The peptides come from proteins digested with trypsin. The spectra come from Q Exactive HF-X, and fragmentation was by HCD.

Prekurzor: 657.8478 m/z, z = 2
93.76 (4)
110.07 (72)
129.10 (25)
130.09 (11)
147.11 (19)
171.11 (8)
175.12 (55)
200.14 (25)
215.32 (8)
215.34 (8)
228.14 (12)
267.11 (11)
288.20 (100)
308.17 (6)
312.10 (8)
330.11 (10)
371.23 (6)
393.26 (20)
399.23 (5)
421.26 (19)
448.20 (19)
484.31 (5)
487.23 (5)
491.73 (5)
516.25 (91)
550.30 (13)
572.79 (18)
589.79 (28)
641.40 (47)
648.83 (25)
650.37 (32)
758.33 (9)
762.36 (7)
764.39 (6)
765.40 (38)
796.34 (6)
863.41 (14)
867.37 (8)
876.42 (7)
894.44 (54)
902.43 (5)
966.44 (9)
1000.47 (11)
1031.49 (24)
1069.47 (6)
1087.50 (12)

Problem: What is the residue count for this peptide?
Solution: Its length is 11 residues.

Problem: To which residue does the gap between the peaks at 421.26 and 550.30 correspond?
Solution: Subtraction gives 129.04, which matches the residue mass of glutamate (E) (129.04).

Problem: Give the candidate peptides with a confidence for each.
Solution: LGIHEDSQNR[Label:13C(6)15N(4)]K[Label:13C(6)15N(2)]
Certainty: 0.99
Could also be: none

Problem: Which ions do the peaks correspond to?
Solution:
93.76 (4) ?
110.07 (72) Imm-H
129.10 (25) ?
130.09 (11) ?
147.11 (19) ?
171.11 (8) b2
175.12 (55) ?
200.14 (25) ?
215.32 (8) ?
215.34 (8) ?
228.14 (12) ?
267.11 (11) HE internal
288.20 (100) ?
308.17 (6) GIH internal
312.10 (8) ?
330.11 (10) ?
371.23 (6) ?
393.26 (20) a4
399.23 (5) ?
421.26 (19) b4
448.20 (19) ?
484.31 (5) ?
487.23 (5) ?
491.73 (5) ?
516.25 (91) y8^2
550.30 (13) b5
572.79 (18) y9^2
589.79 (28) ?
641.40 (47) ?
648.83 (25) ?
650.37 (32) y5
758.33 (9) ?
762.36 (7) ?
764.39 (6) ?
765.40 (38) y6
796.34 (6) ?
863.41 (14) ?
867.37 (8) ?
876.42 (7) y7-H2O
894.44 (54) y7
902.43 (5) ?
966.44 (9) ?
1000.47 (11) ?
1031.49 (24) y8
1069.47 (6) ?
1087.50 (12) ?